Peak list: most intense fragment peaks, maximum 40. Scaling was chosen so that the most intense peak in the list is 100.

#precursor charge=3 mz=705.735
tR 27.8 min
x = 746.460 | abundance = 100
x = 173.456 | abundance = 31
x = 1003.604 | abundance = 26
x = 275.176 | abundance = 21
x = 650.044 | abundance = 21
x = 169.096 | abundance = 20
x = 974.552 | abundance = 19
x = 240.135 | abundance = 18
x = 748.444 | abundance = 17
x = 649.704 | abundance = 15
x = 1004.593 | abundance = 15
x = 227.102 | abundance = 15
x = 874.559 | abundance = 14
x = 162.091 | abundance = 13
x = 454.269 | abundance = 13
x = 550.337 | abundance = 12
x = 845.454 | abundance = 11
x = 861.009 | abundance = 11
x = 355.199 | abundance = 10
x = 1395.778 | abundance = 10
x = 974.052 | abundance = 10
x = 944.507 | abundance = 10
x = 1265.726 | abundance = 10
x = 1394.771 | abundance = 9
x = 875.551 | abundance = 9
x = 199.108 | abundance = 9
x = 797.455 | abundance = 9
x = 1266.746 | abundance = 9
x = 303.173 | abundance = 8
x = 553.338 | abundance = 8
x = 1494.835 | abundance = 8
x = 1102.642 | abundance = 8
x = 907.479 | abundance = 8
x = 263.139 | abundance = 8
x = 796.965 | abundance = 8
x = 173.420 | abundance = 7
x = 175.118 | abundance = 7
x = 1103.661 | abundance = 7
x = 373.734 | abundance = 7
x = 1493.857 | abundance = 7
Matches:
#1 PAPEKVVEYVEKPVIVYR: 99%
Formula: C100H159N23O27
Theoretical neutral mass: 2114.1776 Da
Source protein: Major outer membrane protein (HMPREF0397_1003, D5RCR8)
Residues: 29-46
Peptide ends: one end was not made by the enzyme
Residues the ladder does not order: P1-A2, P3-E4, P13-V14, I15-Y17
Identified fragments: 169.096: b2 | 175.118: y1 | 199.108: PE-CO internal | 227.102: PE internal | 263.139: YV internal | 303.173: b6-NH3²⁺ | 355.199: PEK internal | 373.734: y6²⁺ | 454.269: PEKV internal | 550.337: y4 | 553.338: PEKVV internal | 649.704: y16³⁺ | 650.044: y16³⁺ 13C | 746.460: y6 | 796.965: y13²⁺ | 861.009: y14²⁺ | 874.559: y7 | 974.052: y16²⁺ | 974.552: y16²⁺ 13C | 1003.604: y8 | 1102.642: y9 | 1265.726: y10 | 1394.771: y11 | 1395.778: y11 13C | 1493.857: y12

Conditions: The material is from Fusobacterium nucleatum subsp. nucleatum ATCC 23726. Experimental condition: strain: ATCC 23726. Protein digestion was performed with trypsin. The instrument was Orbitrap Fusion, and the fragmentation method was HCD.